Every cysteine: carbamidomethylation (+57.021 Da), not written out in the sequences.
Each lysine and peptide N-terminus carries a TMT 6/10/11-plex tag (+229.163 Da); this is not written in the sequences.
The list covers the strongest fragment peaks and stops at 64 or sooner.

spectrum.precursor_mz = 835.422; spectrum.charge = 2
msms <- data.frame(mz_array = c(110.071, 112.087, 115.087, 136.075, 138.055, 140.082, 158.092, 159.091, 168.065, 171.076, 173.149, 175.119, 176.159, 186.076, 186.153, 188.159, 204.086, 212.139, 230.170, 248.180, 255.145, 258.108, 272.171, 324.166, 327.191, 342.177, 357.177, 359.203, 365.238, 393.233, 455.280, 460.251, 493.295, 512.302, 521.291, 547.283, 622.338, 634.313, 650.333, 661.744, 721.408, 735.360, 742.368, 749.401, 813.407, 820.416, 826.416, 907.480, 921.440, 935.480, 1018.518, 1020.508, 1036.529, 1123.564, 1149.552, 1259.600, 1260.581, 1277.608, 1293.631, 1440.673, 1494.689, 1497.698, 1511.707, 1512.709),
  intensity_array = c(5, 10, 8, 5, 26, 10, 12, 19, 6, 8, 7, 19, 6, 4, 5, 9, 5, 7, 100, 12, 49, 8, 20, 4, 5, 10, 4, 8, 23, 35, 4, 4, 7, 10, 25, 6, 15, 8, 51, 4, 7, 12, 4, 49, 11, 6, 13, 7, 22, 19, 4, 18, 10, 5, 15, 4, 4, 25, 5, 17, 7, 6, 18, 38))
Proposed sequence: YQEVWTSSTSPR
Confidence: confident
Also possible: none
PTMs: only the fixed ones
Molecular formula: C71[13C]4H113N18[15N]O24
Monoisotopic mass: 1668.8310 Da
Matched intensity: 72%
Backbone bonds with an ion: 11 of 11
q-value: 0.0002
Protein match: Inactive tyrosine-protein kinase PEAK1 (Peak1, Q69Z38)
Taxon: Mus musculus
Observed mass: 1668.829 Da
Fragment matches: 230.170 = cleaved tag, 650.333 = b3, 255.145 = y2-NH3, 749.401 = b4, 393.233 = b1, 521.291 = b2, 1277.608 = y11, 365.238 = a1, 921.440 = y8, 272.171 = y2, 175.119 = y1, 935.480 = b5, 159.091 = Imm-W, 1020.508 = y9, 1149.552 = y10, 622.338 = a3, 826.416 = p-H2O 2+, 735.360 = y7, 158.092 = y1-NH3, 1036.529 = b6, 112.087 = Imm-R-NH3, 342.177 = y3-NH3, 258.108 = int QE, 359.203 = y3, 634.313 = y6, 907.480 = a5, 493.295 = a2, 721.408 = a4, 547.283 = y5, 136.075 = Imm-Y, 1123.564 = b7, 1293.631 = b9-H2O, 1018.518 = b6-H2O, 357.177 = int QEV, 1259.600 = y11-H2O, 460.251 = y4, 1260.581 = y11-NH3

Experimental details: Species: Mus musculus. Experimental condition: material: primary lung fibroblasts; tmt channels: control, hypoosmotic, hyperosmotic, low temperature, high temperature (duplicates) mixed in one run. Protein digestion was performed with trypsin. The peptide ions were fragmented by HCD; the mass spectrometer was Q Exactive.